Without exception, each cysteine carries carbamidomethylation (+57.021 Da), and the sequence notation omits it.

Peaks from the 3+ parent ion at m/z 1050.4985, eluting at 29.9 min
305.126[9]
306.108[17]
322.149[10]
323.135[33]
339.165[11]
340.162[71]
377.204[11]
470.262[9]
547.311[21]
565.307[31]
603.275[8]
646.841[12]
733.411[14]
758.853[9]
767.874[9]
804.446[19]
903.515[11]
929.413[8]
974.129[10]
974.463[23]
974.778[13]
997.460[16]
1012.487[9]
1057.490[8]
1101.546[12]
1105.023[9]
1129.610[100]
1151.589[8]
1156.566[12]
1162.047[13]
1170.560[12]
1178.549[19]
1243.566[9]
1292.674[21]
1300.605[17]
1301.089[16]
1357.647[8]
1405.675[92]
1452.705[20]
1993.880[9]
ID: unassigned

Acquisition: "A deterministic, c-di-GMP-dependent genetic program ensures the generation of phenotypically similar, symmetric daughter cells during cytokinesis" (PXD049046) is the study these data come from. Source organism: Myxococcus xanthus. Sample details: material: cells; treatment: biotin 100 µM and cephalexin 35 µg/ml; time: 4 h; medium: 1% CTT liquid medium; extract: streptavidin enrichment of biotinylated proteins, on-bead tryptic digest. Enzymatic digestion was performed using trypsin. Precursors were fragmented using HCD; instrument: Orbitrap Exploris 480.